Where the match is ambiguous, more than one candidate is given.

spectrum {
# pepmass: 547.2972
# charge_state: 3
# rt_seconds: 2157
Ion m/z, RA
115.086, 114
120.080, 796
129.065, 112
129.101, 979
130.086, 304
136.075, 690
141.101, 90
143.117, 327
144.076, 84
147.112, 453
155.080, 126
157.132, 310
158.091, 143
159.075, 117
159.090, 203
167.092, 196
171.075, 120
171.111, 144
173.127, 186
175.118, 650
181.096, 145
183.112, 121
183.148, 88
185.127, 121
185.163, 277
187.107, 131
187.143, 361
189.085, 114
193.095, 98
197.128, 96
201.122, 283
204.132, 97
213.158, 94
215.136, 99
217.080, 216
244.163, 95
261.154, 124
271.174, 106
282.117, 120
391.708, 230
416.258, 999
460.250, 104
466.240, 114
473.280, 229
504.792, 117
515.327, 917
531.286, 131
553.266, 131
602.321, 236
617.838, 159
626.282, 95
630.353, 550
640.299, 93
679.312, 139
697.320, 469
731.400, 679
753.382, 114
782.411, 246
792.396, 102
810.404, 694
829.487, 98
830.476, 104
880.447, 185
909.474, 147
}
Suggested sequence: AISH(+57.02)SSGLVTDVGALR (0.50); or (+57.02)-AISHSSGLVTDVGALR (0.25)
Positional isomers that this scan does not fully resolve.
Neutral mass: 1638.870 Da
Explained peaks, taking the likeliest candidate: y4 at 416.258, y5 at 515.327, b8 at 810.404, y7 at 731.400, y1 at 175.118, y6 at 630.353, b7 at 697.320, GL-CO internal at 143.117, a2 at 157.132, IS internal at 201.122, LV-CO internal at 185.163, a8 at 782.411, TD internal at 217.080, IS-CO internal at 173.127, b9 at 909.474, GL internal at 171.111, y1-NH3 at 158.091, b7-H2O at 679.312, b5 at 553.266, b2 at 185.127, IS-H2O internal at 183.112, SH(+57.02) internal at 282.117, b4 at 466.240, TD-CO internal at 189.085, GA internal at 129.065, y2-NH3 at 271.174, y8 at 830.476, b8-H2O at 792.396, a3 at 244.163, LV internal at 213.158, b6 at 640.299

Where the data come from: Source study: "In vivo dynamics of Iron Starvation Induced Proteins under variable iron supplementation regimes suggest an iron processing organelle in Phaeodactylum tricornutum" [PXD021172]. Organism: Phaeodactylum tricornutum. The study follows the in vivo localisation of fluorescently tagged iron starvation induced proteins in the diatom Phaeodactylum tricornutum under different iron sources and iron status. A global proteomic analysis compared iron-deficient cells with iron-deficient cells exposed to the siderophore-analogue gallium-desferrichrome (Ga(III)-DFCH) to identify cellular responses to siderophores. Sample conditions: material: cells. The peptides result from digestion with trypsin. Data acquired on Q Exactive Plus.